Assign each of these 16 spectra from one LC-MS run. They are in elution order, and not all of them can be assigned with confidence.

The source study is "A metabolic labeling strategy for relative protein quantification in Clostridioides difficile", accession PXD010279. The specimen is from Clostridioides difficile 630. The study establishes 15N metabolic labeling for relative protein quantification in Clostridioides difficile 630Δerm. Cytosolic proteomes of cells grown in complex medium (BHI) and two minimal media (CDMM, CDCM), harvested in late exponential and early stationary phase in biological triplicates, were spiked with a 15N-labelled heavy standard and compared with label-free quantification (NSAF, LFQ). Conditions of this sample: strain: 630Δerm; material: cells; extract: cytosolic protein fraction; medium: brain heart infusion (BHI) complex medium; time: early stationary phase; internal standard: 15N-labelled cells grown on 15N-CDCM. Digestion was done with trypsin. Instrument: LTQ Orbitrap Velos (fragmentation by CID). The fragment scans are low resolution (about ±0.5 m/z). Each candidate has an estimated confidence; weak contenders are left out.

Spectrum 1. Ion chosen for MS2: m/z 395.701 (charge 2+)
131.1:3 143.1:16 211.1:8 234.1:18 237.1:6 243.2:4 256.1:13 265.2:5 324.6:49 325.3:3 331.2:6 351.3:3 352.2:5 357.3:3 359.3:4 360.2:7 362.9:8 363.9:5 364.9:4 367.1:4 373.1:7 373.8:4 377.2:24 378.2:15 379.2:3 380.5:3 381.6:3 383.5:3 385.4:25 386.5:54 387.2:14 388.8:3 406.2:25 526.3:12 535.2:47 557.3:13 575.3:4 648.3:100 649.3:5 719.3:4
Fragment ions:
648.3,y6
386.5,precursor-H2O++
324.6,y6++
535.2,y5
385.4,b4
406.2,y4
234.1,y2
143.1,b2
557.3,b6
256.1,b3
360.2,y7++
331.2,y3-H2O
649.3,y6 M+1
719.3,y7
367.1,b4-H2O
Rank 1: AALEGN(deam)SK, secure
Mods: deamidation on N6 | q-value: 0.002 | Species: Clostridioides difficile

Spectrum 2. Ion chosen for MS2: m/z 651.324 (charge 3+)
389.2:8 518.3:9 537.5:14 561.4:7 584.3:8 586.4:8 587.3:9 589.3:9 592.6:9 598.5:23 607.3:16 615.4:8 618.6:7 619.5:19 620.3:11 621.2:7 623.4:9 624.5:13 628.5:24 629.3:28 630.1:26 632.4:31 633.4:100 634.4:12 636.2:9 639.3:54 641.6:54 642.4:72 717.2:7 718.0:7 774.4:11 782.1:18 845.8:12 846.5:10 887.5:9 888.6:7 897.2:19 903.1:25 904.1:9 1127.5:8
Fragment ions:
629.3,y6-NH3
903.1,b17++
628.5,b6
598.5,y16+++
897.2,y16++
782.1,b14++
845.8,b16++
774.4,y7
589.3,b11++
887.5,y8
518.3,y5
389.2,y4
561.4,y10++
717.2,b13++
Rank 1: SAPKPFTTSM(ox)LQQEGANK with an M+1 precursor, secure
Mods: oxidation on M10 | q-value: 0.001 | Species: Clostridioides difficile

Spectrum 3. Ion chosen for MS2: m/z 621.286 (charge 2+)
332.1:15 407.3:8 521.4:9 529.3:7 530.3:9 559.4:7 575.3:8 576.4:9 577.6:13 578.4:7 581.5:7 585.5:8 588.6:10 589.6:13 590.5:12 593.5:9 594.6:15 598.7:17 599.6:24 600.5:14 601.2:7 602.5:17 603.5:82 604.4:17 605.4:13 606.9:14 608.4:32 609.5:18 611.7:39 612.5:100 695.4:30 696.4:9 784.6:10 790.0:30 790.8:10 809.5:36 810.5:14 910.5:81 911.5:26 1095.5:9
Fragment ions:
612.5,precursor-H2O++
910.5,y8
809.5,y7
608.4,y5
695.4,y6
911.5,y8 M+1
332.1,b3
810.5,y7 M+1
696.4,y6 M+1
521.4,y4
1095.5,b10
407.3,y3
529.3,b5-H2O
Rank 1: SN(deam)ETNSSNFIK, probable
Mods: deamidation on N2 | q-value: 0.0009 | Species: Clostridioides difficile

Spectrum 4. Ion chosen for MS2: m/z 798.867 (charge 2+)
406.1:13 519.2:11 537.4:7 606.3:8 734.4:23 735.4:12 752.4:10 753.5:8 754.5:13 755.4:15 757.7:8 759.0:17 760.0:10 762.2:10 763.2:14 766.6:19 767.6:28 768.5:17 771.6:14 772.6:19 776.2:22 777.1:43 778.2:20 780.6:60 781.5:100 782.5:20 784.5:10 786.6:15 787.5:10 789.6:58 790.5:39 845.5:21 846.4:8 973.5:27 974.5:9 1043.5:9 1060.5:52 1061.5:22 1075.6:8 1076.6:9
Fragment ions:
789.6,precursor-H2O++
1060.5,y10
973.5,y9
734.4,b7-H2O or y13++
1061.5,y10 M+1
845.5,y7
406.1,b3-H2O
519.2,b4-H2O
752.4,b7
974.5,y9 M+1
1043.5,y10-NH3
1076.6,b10-NH3
606.3,b5-H2O
846.4,y7 M+1
1075.6,b10-H2O
537.4,b4
Rank 1: EM(ox)FISGANNLQN(deam)NK, outside chance; or EM(ox)FISGANNLQNN(deam)K, outside chance; or EM(ox)FISGANN(deam)LQNNK, outside chance; or EM(ox)FISGAN(deam)NLQNNK, outside chance
The fragments leave the site open.

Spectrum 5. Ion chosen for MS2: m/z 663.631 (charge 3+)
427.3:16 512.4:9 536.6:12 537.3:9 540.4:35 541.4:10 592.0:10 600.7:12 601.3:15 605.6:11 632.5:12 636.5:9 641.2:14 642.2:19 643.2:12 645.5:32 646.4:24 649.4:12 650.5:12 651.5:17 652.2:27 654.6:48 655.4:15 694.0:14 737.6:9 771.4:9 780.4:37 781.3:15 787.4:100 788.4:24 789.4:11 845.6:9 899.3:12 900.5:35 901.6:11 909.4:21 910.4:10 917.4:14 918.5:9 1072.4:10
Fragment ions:
780.4,y6
909.4,y7
781.3,y6 M+1
694.0,y11++
917.4,b9
650.5,y10++
600.7,y9++
536.6,y8++
605.6,b11++
910.4,y7 M+1
1072.4,y8
918.5,b9 M+1
845.6,y14++
737.6,y12++
771.4,b8-H2O
Rank 1: VSIDTSSVQYEN(deam)DDLM(ox)R, probable
Mods: deamidation on N12 and oxidation on M16 | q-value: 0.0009 | Species: Clostridioides difficile

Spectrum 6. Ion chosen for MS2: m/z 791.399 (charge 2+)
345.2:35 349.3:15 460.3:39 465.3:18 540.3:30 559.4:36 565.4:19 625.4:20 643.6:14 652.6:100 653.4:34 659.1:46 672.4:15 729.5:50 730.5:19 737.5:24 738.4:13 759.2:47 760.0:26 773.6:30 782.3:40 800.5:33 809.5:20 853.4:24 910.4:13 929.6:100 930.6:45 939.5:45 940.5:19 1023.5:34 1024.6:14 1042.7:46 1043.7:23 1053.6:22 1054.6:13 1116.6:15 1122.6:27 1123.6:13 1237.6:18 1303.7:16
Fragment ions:
929.6,y9
729.5,y7
1042.7,y10
930.6,y9 M+1
460.3,y4
559.4,y5
345.2,y3
1023.5,b9
800.5,y8
540.3,b4
1122.6,b10
853.4,b7
1043.7,y10 M+1
625.4,a5
730.5,y7 M+1
465.3,y9++
1237.6,b11
349.3,a3
672.4,y6
1024.6,b9 M+1
1123.6,b10 M+1
910.4,b8
Rank 1: YVNM(diox)IEAGIVDPTK, favoured

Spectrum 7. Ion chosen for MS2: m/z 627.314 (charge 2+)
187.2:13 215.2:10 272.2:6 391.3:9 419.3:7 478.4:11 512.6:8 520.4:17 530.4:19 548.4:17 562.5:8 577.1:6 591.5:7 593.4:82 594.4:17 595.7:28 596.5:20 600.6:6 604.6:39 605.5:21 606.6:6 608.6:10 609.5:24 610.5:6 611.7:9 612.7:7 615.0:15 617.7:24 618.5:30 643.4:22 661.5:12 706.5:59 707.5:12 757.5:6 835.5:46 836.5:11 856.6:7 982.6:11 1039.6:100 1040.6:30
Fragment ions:
1039.6,y9
593.4,y5
706.5,y6
835.5,y7
1040.6,y9 M+1
618.5,precursor-H2O++
643.4,b6-H2O
530.4,b5-H2O
520.4,y9++ or a5
594.4,y5 M+1
548.4,b5
187.2,a2
661.5,b6
707.5,y6 M+1
478.4,y4
982.6,y8
836.5,y7 M+1
215.2,b2
391.3,a4
419.3,b4
577.1,y10++
272.2,b3
Rank 1: TIGFELN(deam)GM(ox)VR, probable
Mods: deamidation on N7 and oxidation on M9 | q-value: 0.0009 | Species: Clostridioides difficile

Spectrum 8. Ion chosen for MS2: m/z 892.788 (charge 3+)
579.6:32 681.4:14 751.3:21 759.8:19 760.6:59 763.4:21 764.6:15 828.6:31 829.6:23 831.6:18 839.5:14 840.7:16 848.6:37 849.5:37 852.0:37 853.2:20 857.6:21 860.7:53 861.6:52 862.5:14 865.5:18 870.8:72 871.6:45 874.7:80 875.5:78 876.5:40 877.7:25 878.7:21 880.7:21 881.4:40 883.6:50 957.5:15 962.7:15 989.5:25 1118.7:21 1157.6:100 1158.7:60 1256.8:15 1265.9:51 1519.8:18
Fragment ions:
1157.6,y11
1158.7,y11 M+1
760.6,b17++
1265.9,b27++
876.5,y8
849.5,b9
877.7,y8 M+1
989.5,y9
751.3,y15++ or b17-H2O++
763.4,y7
1118.7,b12
1519.8,b17
962.7,b10
957.5,b21++
1256.8,b27-H2O++
681.4,b7
Rank 1: SAYSSGKPAIGVGAGN(deam)TPAIIDDSADIK, uncertain; or SAYSSGKPAIGVGAGNTPAIIDDSADIK with an M+1 precursor, outside chance
The extra dalton could be deamidation or an isotope peak.
Species: Clostridioides difficile

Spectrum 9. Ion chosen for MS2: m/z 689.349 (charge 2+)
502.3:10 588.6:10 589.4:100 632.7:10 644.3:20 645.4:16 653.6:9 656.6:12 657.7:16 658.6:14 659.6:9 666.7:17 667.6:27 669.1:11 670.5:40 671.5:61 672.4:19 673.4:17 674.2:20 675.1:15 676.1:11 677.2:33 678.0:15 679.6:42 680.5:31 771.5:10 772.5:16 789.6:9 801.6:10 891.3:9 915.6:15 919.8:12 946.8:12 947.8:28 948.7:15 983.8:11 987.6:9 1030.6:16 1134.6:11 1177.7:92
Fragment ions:
589.4,y5
1177.7,y10
1030.6,y9
772.5,b7-NH3
915.6,y8
1134.6,b10
801.6,y7
771.5,b7-H2O
502.3,y4
789.6,b7
987.6,b9-H2O
Rank 1: TVFDNLVSEQ(deam)PK, secure
Mods: deamidation on Q10 | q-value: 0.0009 | Species: Clostridioides difficile

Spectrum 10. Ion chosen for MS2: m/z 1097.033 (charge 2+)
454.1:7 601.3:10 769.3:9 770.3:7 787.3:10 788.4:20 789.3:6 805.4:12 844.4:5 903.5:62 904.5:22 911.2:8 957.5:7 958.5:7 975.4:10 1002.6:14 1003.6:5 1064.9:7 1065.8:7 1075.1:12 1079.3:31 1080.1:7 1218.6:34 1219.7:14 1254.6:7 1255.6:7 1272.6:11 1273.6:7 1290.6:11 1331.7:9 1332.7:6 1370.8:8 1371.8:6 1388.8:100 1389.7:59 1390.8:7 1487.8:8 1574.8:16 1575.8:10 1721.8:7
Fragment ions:
1388.8,y13
903.5,y8
1389.7,y13 M+1
1218.6,y11
904.5,y8 M+1
788.4,y7 or b7-NH3
1574.8,y15
1219.7,y11 M+1
1002.6,y9
805.4,b7
1290.6,b12
1272.6,b12-H2O
1575.8,y15 M+1
787.3,b7-H2O
975.4,b9
601.3,b5-H2O
1331.7,y12
1487.8,y14
1370.8,y13-H2O
911.2,y17++
958.5,b9-NH3
957.5,b9-H2O
1721.8,y16
454.1,b4-H2O
1332.7,y12 M+1
1371.8,y13-H2O M+1
1003.6,y9 M+1
844.4,b8-H2O
Rank 1: ENEVM(ox)SVGLDTVN(deam)NVESLVK, favoured; or ENEVM(ox)SVGLDTVNN(deam)VESLVK, outside chance
The fragments leave the site open.

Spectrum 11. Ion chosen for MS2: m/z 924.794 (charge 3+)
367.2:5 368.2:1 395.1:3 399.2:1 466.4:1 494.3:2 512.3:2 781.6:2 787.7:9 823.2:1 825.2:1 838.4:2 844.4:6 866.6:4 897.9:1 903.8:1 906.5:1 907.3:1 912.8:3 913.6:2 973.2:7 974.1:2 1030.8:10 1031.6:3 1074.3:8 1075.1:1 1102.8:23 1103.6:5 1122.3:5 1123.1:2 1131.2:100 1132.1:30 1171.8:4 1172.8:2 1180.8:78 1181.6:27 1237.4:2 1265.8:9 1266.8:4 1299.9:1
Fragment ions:
1131.2,y21++
1180.8,y22++
1102.8,y20++
1030.8,y18++
787.7,y22+++
1265.8,y24++
1074.3,y19++
973.2,y17++
844.4,y24+++
1122.3,y21-H2O++
866.6,y15++
1171.8,y22-H2O++
395.1,b4-H2O
494.3,b5-H2O
512.3,b5
Rank 1: EIGIVGGSN(deam)NVSSQIENQLADIDKDR, outside chance; or EIGIVGGSNN(deam)VSSQIENQLADIDKDR, outside chance; or EIGIVGGSNNVSSQIEN(deam)QLADIDKDR, outside chance
The fragments leave the site open.

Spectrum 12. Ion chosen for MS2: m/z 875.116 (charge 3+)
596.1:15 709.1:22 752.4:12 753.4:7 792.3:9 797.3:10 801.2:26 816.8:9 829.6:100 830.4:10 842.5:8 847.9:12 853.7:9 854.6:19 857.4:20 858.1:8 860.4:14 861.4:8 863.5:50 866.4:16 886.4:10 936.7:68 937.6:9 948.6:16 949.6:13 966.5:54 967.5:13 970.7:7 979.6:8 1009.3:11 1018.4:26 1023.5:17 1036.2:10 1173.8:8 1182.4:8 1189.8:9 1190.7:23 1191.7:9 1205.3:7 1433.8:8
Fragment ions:
829.6,y15++
936.7,y17++
966.5,b8
1018.4,y18++
801.2,y14++
1190.7,y10
709.1,y12++
1023.5,b9
866.4,y7
948.6,b8-H2O
967.5,b8 M+1
752.4,b6 or y13++
1036.2,b19++
886.4,y16++
1191.7,y10 M+1
1182.4,y21++
1433.8,b13
979.6,y8
970.7,b18-H2O++
Rank 1: M(ox)LNTLYTLGPSPEPNLTVLW(diox)STK, outside chance

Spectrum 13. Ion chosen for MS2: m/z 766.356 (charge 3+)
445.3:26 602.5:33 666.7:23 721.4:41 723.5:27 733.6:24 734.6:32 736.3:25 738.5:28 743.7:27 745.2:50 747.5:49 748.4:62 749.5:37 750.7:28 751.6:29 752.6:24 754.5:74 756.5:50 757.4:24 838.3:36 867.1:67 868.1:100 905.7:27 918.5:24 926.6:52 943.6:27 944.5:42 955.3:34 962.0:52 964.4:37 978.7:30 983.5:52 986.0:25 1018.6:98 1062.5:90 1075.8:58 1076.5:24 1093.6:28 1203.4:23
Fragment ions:
1018.6,b17++
1075.8,b18++
983.5,y8
962.0,b16++
926.6,b15++
721.4,y6
964.4,b8
602.5,y10++
1093.6,b9
723.5,y12++
445.3,y4
1076.5,b9-NH3
666.7,y11++
Rank 1: DPFKEYALEGYDM(ox)FEALNK with an M+1 precursor, secure
Mods: oxidation on M13 | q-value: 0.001 | Species: Clostridioides difficile

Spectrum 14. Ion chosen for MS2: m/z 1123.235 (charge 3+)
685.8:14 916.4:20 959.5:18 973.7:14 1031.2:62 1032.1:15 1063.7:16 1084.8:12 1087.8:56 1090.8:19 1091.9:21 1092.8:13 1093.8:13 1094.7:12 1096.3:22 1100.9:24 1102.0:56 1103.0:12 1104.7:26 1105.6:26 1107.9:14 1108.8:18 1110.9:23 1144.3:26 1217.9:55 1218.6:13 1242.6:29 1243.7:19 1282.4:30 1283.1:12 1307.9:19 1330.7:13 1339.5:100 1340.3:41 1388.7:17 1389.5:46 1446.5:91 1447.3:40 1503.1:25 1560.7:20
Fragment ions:
1339.5,y24++
1446.5,y26++
1031.2,y19++
1087.8,y20++
1217.9,y22++
1282.4,y23++
1242.6,y12
1144.3,y21++
1503.1,y27++
916.4,b8-NH3 or y17++
1243.7,y12 M+1
959.5,y9
1388.7,y25++
685.8,y13++
973.7,y18++
1283.1,b23++
Rank 1: FTNLDVNEFLIDDSM(ox)IIKPADVGSDVEVVR with an M+1 precursor, favoured; or FTNLDVN(deam)EFLIDDSM(ox)IIKPADVGSDVEVVR, outside chance; or FTN(deam)LDVNEFLIDDSM(ox)IIKPADVGSDVEVVR, outside chance
The extra dalton could be deamidation or an isotope peak.
Species: Clostridioides difficile

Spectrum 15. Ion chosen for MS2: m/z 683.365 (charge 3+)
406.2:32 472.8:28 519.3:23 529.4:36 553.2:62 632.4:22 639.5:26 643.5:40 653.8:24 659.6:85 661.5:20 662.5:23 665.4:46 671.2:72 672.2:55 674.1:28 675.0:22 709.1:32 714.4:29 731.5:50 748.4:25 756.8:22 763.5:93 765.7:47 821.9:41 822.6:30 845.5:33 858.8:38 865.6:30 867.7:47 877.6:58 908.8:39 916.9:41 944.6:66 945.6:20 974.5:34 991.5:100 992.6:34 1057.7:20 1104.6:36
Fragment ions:
991.5,y9
763.5,y7
659.6,y12++
944.6,b9
553.2,y10++ or y5
877.6,y8
731.5,b7
765.7,y14++
867.7,y16++
821.9,b15++
916.9,y17++
643.5,b12++
529.4,b10++
1104.6,y10
992.6,y9 M+1
845.5,b8
406.2,y4
709.1,y13++
865.6,b16++
714.4,b7-NH3
472.8,b9++
748.4,b14++
519.3,b5
632.4,b6
1057.7,b10
945.6,b9 M+1
Rank 1: TNVGFLVNVLNNPIFSN(deam)GK, probable
Mods: deamidation on N17 | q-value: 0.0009 | Species: Clostridioides difficile

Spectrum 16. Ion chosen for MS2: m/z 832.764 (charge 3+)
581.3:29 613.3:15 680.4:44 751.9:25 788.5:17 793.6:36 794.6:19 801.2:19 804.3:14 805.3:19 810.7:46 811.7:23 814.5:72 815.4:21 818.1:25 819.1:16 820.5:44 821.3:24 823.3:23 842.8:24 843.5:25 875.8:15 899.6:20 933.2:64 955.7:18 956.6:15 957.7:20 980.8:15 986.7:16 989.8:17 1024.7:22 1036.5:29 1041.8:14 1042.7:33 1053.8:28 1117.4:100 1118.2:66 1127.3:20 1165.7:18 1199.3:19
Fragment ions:
933.2,y16++
680.4,y6
793.6,y7
1036.5,y9
581.3,y5
1053.8,y18++
751.9,y19+++
818.1,y14++
899.6,b15-H2O++
1127.3,y19++
794.6,y7 M+1
1165.7,y10
989.8,y17++
986.7,b17++
875.8,y15++
613.3,b5-H2O
Rank 1: EIM(ox)QIDDLKDIENEIVGYTLK with an M+1 precursor, probable
Mods: oxidation on M3 | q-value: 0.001 | Species: Clostridioides difficile